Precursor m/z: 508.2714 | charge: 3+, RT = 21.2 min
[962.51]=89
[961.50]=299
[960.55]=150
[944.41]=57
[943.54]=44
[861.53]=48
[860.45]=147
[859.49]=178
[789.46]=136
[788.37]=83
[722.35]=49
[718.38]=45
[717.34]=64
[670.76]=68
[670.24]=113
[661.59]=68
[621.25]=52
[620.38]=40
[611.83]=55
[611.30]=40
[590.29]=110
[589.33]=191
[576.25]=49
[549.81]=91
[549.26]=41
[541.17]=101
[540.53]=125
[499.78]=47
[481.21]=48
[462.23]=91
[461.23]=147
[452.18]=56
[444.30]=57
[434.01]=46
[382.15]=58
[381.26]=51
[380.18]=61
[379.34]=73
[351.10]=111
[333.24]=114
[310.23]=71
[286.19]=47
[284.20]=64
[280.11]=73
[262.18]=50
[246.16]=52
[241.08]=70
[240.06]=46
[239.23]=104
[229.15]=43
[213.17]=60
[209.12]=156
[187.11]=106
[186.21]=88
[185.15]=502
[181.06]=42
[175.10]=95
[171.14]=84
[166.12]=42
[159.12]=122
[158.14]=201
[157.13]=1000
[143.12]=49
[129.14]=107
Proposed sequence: ALVAAHTAAQQQSAR
Conf.: very high
Could also be: nothing close
PTMs: none; Formula: C63H107N23O21; Calculated mass: 1521.8012 Da; Backbone bonds with an ion: 12 of 14; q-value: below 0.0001; Protein match: Guanine nucleotide-binding protein subunit beta-like protein (AB1Y20_014234, A0AB34ID48); Observed mass: 1521.792 Da
Assignments: 157.13 a2 or y1-H2O, 185.15 b2, 589.33 y5, 859.49 y8, 960.55 y9, 461.23 y4, 540.53 y10-H2O++, 333.24 y3, 670.24 y13++, 175.10 y1, 788.37 y7, 717.34 y6, 284.20 b3, 246.16 y2, 229.15 y2-NH3, 549.26 y10++, 620.38 y12++

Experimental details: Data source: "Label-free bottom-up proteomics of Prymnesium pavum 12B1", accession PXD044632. The sample was taken from Prymnesium parvum. Protein digestion was performed with trypsin. MS instrument: Orbitrap Fusion | fragmentation: HCD. Fragment masses are of low resolution, good to about 0.5 m/z.